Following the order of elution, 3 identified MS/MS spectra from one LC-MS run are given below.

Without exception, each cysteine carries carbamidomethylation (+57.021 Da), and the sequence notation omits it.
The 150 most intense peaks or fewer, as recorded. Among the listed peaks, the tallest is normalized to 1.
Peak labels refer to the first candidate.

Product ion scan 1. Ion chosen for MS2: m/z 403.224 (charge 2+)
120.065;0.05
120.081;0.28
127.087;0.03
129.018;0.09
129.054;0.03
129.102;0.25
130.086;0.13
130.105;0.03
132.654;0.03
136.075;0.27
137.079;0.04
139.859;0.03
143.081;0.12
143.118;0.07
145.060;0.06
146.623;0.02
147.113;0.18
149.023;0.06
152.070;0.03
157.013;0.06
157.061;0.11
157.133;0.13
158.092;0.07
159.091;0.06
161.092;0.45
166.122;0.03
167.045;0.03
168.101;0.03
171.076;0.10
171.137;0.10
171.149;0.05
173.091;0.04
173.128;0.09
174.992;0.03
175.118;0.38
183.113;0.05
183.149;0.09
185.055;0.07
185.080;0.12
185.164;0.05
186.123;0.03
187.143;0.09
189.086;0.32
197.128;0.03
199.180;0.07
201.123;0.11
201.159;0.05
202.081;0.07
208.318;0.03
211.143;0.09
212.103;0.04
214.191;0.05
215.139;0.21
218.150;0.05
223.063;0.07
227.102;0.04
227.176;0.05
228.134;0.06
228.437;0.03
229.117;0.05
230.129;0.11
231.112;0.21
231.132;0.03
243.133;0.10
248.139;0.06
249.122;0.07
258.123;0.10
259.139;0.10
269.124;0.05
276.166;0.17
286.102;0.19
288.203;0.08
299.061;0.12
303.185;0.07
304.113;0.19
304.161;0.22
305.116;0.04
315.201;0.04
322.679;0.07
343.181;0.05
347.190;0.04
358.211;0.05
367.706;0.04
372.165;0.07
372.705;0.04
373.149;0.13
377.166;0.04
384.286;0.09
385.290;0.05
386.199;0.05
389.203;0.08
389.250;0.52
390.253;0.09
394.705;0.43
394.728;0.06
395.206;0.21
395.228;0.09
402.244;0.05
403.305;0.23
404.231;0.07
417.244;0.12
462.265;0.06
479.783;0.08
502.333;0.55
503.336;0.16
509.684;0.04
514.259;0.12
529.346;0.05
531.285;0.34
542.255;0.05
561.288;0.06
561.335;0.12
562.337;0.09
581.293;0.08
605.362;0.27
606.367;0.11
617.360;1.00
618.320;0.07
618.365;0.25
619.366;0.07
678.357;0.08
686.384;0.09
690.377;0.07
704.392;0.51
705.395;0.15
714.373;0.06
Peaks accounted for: 175.118 (y1+), 276.166 (y2+), 389.250 (y3+), 502.333 (y4+), 617.360 (y5+), 704.392 (y6+), 189.086 (b2+), 304.113 (b3+), 158.092 (y1-NH3+), 259.139 (y2-NH3+), 686.384 (y6-H2O+), 171.076 (b2-H2O+), 286.102 (b3-H2O+), 161.092 (a2+), 187.143 (internal LT-CO), 197.128 (internal LT-H2O), 199.180 (internal LL-CO), 201.123 (internal DL-CO), 215.139 (internal LT), 227.176 (internal LL), 229.117 (internal DL), 305.116 (b3+ isotope), 390.253 (y3+ isotope), 503.336 (y4+ isotope), 618.365 (y5+ isotope), 619.366 (y5+ 2nd isotope), 705.395 (y6+ isotope)
Proposed peptide: TSDLLTR
Reliability: confident
Other contenders: nothing close
Share of listed intensity explained: 41%
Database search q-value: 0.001
Measured neutral mass: 804.433 Da

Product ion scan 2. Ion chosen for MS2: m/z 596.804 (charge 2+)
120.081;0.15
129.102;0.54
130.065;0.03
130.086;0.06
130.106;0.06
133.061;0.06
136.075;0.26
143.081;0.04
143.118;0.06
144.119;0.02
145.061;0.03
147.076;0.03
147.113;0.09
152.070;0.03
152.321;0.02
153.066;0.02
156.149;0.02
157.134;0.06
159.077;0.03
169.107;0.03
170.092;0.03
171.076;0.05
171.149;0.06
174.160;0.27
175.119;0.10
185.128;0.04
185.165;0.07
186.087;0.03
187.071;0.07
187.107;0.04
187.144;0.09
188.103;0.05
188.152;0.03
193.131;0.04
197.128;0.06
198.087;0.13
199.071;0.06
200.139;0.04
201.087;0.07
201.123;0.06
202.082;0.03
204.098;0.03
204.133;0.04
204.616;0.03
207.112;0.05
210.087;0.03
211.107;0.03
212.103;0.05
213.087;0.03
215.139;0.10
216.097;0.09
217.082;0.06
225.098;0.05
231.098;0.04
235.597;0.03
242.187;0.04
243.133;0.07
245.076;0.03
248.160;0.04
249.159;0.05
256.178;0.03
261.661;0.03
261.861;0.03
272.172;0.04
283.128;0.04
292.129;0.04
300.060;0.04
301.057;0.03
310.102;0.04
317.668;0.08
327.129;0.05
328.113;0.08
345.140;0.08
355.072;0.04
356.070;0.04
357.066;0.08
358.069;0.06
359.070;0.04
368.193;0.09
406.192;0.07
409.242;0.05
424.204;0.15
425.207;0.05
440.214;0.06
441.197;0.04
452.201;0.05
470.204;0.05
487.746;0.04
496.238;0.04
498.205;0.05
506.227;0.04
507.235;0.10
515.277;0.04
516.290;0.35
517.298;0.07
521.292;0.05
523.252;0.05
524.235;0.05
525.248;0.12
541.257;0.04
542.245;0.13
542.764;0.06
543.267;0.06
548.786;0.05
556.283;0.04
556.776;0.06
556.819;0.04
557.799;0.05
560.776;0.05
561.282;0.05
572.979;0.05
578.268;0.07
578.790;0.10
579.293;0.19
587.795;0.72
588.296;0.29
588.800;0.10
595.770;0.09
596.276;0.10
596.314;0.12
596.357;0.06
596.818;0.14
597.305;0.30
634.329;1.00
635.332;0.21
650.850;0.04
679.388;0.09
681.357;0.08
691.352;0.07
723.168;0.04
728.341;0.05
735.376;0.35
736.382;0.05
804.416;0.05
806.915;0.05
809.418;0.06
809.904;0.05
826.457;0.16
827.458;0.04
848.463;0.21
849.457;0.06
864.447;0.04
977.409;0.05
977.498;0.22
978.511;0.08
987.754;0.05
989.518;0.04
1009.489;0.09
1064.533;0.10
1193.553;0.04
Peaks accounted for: 175.119 (y1+), 634.329 (y5+), 317.668 (y5++), 735.376 (y6+), 368.193 (y6++), 848.463 (y7+), 977.498 (y8+), 1064.533 (y9+), 216.097 (b2+), 345.140 (b3+), 198.087 (b2-H2O+), 199.071 (b2-NH3+), 327.129 (b3-H2O+), 328.113 (b3-NH3+), 440.214 (b4-H2O+), 441.197 (b4-NH3+), 541.257 (b5-H2O+), 542.245 (b5-NH3+), 188.103 (a2+), 587.795 (parent-H2O++), 120.081 (imm F), 588.296 (parent-H2O++ isotope), 588.800 (parent-H2O++ 2nd isotope), 635.332 (y5+ isotope), 736.382 (y6+ isotope)
Proposed peptide: QSELTPNFTR
Reliability: fairly confident
Other contenders: nothing close
Share of listed intensity explained: 35%
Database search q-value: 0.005
Measured neutral mass: 1191.593 Da

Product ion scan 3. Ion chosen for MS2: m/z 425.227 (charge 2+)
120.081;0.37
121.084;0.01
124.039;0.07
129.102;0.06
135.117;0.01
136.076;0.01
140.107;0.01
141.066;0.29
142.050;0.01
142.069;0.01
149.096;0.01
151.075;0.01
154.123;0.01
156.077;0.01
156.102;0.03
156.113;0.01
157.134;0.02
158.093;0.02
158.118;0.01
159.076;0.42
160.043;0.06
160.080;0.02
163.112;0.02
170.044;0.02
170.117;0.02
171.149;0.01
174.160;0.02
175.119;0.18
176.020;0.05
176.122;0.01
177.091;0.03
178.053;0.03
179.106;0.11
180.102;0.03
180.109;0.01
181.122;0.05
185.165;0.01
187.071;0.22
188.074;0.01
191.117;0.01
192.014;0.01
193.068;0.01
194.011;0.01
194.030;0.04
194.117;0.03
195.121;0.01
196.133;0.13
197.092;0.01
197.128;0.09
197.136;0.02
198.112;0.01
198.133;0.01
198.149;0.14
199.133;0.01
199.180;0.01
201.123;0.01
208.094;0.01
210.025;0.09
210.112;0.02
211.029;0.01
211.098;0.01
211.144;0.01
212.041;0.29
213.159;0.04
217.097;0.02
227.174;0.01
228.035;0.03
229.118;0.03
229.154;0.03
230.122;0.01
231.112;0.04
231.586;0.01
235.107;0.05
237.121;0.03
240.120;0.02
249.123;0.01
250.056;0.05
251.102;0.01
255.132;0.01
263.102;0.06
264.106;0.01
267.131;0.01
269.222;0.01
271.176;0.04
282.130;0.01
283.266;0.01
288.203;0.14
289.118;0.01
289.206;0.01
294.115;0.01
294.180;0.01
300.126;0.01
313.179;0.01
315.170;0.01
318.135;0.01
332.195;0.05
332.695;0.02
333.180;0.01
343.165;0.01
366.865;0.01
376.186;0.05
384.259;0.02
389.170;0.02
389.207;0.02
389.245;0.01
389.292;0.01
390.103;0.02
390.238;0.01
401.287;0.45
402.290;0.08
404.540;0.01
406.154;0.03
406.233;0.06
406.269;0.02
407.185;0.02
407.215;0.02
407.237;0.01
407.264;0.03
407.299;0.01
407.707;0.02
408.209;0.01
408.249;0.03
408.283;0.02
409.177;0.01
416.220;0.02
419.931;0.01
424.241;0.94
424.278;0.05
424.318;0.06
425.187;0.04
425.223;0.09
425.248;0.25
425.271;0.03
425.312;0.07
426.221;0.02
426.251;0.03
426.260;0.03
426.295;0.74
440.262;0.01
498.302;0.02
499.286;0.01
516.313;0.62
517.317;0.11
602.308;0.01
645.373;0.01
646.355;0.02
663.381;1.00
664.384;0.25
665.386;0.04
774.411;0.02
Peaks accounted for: 175.119 (y1+), 288.203 (y2+), 401.287 (y3+), 516.313 (y4+), 663.381 (y5+), 332.195 (y5++), 187.071 (b2+), 158.093 (y1-NH3+), 271.176 (y2-NH3+), 384.259 (y3-NH3+), 498.302 (y4-H2O+), 499.286 (y4-NH3+), 645.373 (y5-H2O+), 646.355 (y5-NH3+), 774.411 (y6-H2O+), 159.076 (a2+), 416.220 (parent-H2O++), 425.223 (parent++), 199.180 (internal LL-CO), 201.123 (internal DL-CO), 227.174 (internal LL), 229.118 (internal DL), 235.107 (internal FD-CO), 263.102 (internal FD), 376.186 (internal FDL), 120.081 (imm F), 121.084 (imm F isotope), 160.080 (a2+ isotope), 176.122 (y1+ isotope), 188.074 (b2+ isotope), 264.106 (internal FD isotope), 289.206 (y2+ isotope), 332.695 (y5++ isotope), 402.290 (y3+ isotope), 517.317 (y4+ isotope), 664.384 (y5+ isotope), 665.386 (y5+ 2nd isotope)
Proposed peptide: GEFDLLR
Reliability: fairly confident
Other contenders: nothing close
Share of listed intensity explained: 47%
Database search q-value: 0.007
Measured neutral mass: 848.439 Da

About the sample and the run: The sample originates from Candida albicans. Proteomic identification of proteins carried by extracellular vesicles isolated from 48-h biofilms of Candida albicans, used to study the vesicles' roles in caspofungin tolerance, biofilm detachment and proteolytic activity. The deposited run covers vesicles from strain SC5314. The sample: strain: SC5314; material: biofilm-derived extracellular vesicles; medium: RPMI 1640 with HEPES; time: 48 h biofilm growth. The digest was prepared with trypsin. Run on Q Exactive HF.